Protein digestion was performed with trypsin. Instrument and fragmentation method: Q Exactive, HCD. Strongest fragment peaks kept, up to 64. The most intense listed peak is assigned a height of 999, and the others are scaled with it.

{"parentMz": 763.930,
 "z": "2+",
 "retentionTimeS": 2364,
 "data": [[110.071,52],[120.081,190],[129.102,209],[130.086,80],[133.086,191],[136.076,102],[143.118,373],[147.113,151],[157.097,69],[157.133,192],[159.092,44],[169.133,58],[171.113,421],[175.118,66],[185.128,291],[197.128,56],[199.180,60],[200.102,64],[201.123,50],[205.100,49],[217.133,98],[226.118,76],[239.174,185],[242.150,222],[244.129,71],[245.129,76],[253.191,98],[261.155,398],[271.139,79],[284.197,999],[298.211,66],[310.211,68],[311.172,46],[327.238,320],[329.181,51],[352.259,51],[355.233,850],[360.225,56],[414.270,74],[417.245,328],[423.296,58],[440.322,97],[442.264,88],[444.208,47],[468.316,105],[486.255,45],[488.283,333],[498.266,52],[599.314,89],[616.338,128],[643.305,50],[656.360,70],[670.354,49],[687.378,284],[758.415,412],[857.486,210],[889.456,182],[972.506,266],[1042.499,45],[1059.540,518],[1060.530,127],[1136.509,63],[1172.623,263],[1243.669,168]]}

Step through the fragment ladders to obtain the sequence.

The uncharged mass of the precursor at m/z 763.930 (2+) is 1525.845 Da.

y ladder from the C-terminus, baseline water + proton = 19.018:
y1 147.113: +128.095 = K
y2 261.155: +114.042 = N
y3 360.225: +99.070 = V
y4 417.245: +57.020 = G
y5 488.283: +71.038 = A
y6 616.338: +128.055 = Q
y7 687.378: +71.040 = A
y8 758.415: +71.037 = A
y9 857.486: +99.071 = V
y10 972.506: +115.020 = D
y11 1059.540: +87.034 = S
y12 1172.623: +113.083 = L/I
y13 1243.669: +71.046 = A
From the end of the y ladder to the whole peptide (MH+): 283.18 = a gap that this step does not resolve

b ladder (N-terminus first), start = proton (1.007):
b2 171.113: +170.106 = possibly A + V, or G + L/I
b3 284.197: +113.084 = L/I
b4 355.233: +71.036 = A
b5 468.316: +113.083 = L/I

Reading, N- to C-terminus: [gap 170.106]LALSDVAAQAGVNK (unresolved stretches are given as masses). L stands for leucine or isoleucine, which have the same mass.

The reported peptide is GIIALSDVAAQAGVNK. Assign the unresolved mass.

170.106 = GI (calculated 170.106)
The whole peptide comes to 1525.846 Da, against 1525.845 measured.

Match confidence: 99%
Annotation: 129.102 is y1-H2O, 130.086 is y1-NH3, 143.118 is a2, 147.113 is y1, 157.097 is GV internal, 157.133 is IA-CO internal, 171.113 is b2, 185.128 is IA internal, 200.102 is AQ internal, 201.123 is LS internal, 242.150 is VAA internal, 244.129 is y2-NH3, 261.155 is y2, 271.139 is AAQ internal, 284.197 is b3, 298.211 is IIA internal, 327.238 is a4, 355.233 is b4, 360.225 is y3, 417.245 is y4, 440.322 is a5, 468.316 is b5, 488.283 is y5, 599.314 is y6-NH3, 616.338 is y6, 670.354 is y7-NH3, 687.378 is y7, 758.415 is y8, 857.486 is y9, 972.506 is y10, 1059.540 is y11, 1172.623 is y12, 1243.669 is y13